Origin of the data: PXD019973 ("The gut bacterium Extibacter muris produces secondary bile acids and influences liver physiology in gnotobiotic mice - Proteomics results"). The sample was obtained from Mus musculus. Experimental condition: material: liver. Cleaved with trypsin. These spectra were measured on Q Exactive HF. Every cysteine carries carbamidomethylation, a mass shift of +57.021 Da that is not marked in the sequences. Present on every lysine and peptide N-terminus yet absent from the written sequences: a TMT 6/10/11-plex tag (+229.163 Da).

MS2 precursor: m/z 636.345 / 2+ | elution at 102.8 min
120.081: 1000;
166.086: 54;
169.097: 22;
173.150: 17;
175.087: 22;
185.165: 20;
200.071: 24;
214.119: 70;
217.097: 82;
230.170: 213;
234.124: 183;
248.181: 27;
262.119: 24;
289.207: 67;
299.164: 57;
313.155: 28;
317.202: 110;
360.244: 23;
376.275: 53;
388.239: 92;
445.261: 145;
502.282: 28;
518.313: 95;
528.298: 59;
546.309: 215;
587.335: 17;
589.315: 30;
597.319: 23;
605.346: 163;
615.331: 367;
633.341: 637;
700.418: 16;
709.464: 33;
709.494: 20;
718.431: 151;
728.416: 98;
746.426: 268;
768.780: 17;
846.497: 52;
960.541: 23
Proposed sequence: SAGTSLVNFF - 99%
Mods: only the fixed ones
Chemical formula: C56[13C]4H91N12[15N]O17
Monoisotopic mass: 1270.6760 Da
Bond coverage: 8 of 9
Species: Mus musculus
Neutral mass: 1270.675 Da
Specificity: one end was not made by the enzyme
Stretches of unproven order: V7-N8
Peak labels: {"imm. F": 120.08, "y1": 166.09, "internal VN": 214.12, "intact tag": 230.17, "internal NF-28": 234.12, "internal NF": 262.12, "a1": 289.21, "y2": 313.16, "b1": 317.20, "a2": 360.24, "b2": 388.24, "b3": 445.26, "a4": 518.31, "b4-18": 528.30, "b4": 546.31, "a5": 605.35, "b5-18": 615.33, "b5": 633.34, "a6": 718.43, "b6-18": 728.42, "b6": 746.43}